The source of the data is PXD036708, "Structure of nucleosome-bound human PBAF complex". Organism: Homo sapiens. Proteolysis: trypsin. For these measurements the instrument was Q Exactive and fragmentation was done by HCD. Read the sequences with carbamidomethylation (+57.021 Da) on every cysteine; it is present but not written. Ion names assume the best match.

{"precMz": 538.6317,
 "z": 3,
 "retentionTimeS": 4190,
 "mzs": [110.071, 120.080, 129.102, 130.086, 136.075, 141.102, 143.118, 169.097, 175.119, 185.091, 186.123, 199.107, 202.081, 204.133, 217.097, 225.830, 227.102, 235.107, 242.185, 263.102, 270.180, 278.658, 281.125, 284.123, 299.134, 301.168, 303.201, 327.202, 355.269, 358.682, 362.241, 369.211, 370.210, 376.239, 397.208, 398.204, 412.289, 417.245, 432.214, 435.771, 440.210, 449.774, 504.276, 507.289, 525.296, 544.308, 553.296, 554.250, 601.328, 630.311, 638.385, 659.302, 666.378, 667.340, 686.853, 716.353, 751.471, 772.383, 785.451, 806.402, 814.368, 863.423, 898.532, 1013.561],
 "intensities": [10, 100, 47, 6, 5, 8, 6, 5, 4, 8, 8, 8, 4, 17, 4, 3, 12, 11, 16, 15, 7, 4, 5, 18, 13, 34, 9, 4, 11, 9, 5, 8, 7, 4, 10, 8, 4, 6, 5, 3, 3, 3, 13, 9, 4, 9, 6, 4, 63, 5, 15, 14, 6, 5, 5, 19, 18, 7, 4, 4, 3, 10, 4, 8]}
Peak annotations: no ion series assigned
ID: unknown